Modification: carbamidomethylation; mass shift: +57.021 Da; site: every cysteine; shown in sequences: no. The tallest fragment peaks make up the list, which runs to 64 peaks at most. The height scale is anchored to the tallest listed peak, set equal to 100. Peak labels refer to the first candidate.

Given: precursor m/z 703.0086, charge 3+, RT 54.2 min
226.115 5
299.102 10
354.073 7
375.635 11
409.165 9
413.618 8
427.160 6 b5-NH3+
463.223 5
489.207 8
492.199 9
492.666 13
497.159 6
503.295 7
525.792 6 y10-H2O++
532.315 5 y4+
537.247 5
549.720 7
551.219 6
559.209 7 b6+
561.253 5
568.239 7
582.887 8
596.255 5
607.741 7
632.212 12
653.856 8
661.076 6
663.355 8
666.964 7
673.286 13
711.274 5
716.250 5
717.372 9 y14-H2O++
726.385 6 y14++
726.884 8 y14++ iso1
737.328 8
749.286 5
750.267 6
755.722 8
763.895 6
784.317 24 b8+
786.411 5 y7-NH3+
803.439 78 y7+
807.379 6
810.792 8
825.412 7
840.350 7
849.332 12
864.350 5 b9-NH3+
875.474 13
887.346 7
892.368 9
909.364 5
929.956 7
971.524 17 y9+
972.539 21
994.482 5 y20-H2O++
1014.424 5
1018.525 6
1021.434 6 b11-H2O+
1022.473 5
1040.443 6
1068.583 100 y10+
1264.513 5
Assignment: TNGGNDPQPGTPPAPSSPFLR
Probability: 90%
Other possibilities: none close
Precursor mass error: -4.3 ppm
Intensity explained: 43%
Stretches of unproven order: T1-D6, P9-T11, P13-A14, P15-S17, P18-R21

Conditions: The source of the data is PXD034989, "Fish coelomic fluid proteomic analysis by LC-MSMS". Proteolysis: trypsin. Spectrometer: timsTOF Pro.